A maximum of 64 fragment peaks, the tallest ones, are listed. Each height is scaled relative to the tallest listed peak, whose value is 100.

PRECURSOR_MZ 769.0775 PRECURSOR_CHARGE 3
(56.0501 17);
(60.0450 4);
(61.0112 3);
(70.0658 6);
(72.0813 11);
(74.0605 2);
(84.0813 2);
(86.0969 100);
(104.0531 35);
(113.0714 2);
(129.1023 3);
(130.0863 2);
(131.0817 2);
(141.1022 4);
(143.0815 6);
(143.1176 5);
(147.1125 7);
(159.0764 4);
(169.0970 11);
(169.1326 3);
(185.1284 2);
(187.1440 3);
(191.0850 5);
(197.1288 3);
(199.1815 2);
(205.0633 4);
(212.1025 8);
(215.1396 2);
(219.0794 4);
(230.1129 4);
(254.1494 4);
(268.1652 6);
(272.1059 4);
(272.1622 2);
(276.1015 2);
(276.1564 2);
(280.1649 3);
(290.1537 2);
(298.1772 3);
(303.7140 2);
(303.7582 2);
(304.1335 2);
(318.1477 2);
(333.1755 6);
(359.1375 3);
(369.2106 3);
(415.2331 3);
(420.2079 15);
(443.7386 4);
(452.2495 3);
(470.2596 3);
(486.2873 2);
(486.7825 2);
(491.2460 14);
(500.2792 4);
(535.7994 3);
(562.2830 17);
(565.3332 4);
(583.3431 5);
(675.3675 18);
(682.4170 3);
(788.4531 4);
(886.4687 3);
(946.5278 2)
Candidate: APVTTIVM[Oxidation]GLAASMGTIIAASGEK [99%]
Modifications: oxidation on M8
Theoretical neutral mass: 2304.2069 Da
Precursor error: +1.6 ppm
Share of listed intensity explained: 86%
Backbone bonds with an ion: 16 of 23
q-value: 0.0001
Protein match: ATP-dependent Clp protease proteolytic subunit (clpP, A0A3F3HBV8)
Taxon: Fructobacillus tropaeoli
Precursor neutral mass: 2304.211 Da
Residues whose order the peaks leave open: A1-P2, M8-G9, L10-M14, G15-T16
Assigned peaks:
60.0450 immonium S
70.0658 immonium P
72.0813 immonium V
74.0605 y1++
84.0813 immonium K-NH3
86.0969 immonium L/I
104.0531 immonium M
129.1023 y1-H2O
130.0863 y1-NH3
131.0817 int. AS-CO
141.1022 a2
143.0815 int. AA
147.1125 y1
159.0764 int. AS
169.0970 b2
169.1326 int. PV-CO
185.1284 int. LA
187.1440 int. TI-CO
191.0850 int. SM-CO
197.1288 int. PV
205.0633 int. M[Oxidation]G
212.1025 int. AAS-H2O
215.1396 int. TI
219.0794 int. SM
230.1129 int. AAS
254.1494 int. GTI-H2O
268.1652 b3
272.1622 int. GTI
276.1015 int. SMG
276.1564 y2
280.1649 int. PVT-H2O
298.1772 int. PVT
304.1335 int. VM[Oxidation]G
318.1477 int. M[Oxidation]GL
333.1755 y3
369.2106 b4
420.2079 y4
452.2495 b5-H2O
470.2596 b5
491.2460 y5
562.2830 y6
565.3332 b6-H2O
583.3431 b6
675.3675 y7
682.4170 b7
788.4531 y8
886.4687 b9
946.5278 y10

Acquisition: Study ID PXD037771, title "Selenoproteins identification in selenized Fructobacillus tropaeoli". The sample was sourced from Fructobacillus tropaeoli. Experimental condition: strain: CRL 2034; material: cell-free extract; medium: MRSf; time: 24 h growth; extract: size-exclusion chromatography selenium peak fraction, trypsin digest. The protein sample was treated with trypsin for digestion. Fragmentation: HCD; instrument: Q Exactive HF.